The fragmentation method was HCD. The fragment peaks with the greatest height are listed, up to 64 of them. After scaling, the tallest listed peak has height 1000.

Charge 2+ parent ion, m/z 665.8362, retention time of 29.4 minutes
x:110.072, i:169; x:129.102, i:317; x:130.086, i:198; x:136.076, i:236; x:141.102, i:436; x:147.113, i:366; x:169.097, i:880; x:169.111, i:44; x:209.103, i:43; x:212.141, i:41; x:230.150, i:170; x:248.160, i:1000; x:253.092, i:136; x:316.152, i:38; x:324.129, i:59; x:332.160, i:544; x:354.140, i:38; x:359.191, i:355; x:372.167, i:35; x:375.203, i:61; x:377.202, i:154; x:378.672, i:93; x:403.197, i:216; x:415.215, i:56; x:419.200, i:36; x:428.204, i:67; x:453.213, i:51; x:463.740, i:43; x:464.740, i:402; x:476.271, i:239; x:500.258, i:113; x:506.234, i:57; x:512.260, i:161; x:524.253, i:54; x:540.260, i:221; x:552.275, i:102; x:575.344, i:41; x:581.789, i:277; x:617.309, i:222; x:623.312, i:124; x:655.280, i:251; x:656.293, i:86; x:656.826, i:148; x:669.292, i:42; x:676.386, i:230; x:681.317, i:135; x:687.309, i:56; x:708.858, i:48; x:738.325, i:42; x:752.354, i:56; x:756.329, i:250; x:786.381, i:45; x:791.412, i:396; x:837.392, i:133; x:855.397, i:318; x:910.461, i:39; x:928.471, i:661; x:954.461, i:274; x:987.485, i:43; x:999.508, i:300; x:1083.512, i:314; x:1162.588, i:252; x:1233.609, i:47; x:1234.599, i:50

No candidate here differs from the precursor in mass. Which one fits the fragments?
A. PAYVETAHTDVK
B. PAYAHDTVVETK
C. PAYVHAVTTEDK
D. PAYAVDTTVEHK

B

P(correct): 99%
Fragment matches: 248.160 y2 | 169.097 b2 | 928.471 y8 | 332.160 b3 | 141.102 a2 | 464.740 y8^2 | 791.412 y7 | 147.113 y1 | 359.191 y3-H2O | 855.397 b8 | 129.102 y1-H2O | 1083.512 b10 | 999.508 y9 | 581.789 y10^2 | 954.461 b9 | 655.280 b6 | 756.329 b7 | 476.271 y4 | 136.076 immonium Y | 676.386 y6 | 617.309 y11^2 | 540.260 b5 | 403.197 b4 | 130.086 y1-NH3 | 230.150 y2-H2O | 110.072 immonium H | 512.260 a5 | 377.202 y3 | 656.826 precursor-H2O^2 | 253.092 internal-HD | 837.392 b8-H2O | 500.258 y9^2 | 378.672 b7^2 | 428.204 b8^2 | 375.203 a4 | 324.129 internal-AHD | 1233.609 y11 | 209.103 internal-AH | 738.325 b7-H2O | 575.344 y5 | 910.461 y8-H2O | 316.152 internal-DTV | 354.140 internal-HDT | 419.200 b8-H2O^2 | 372.167 internal-YAH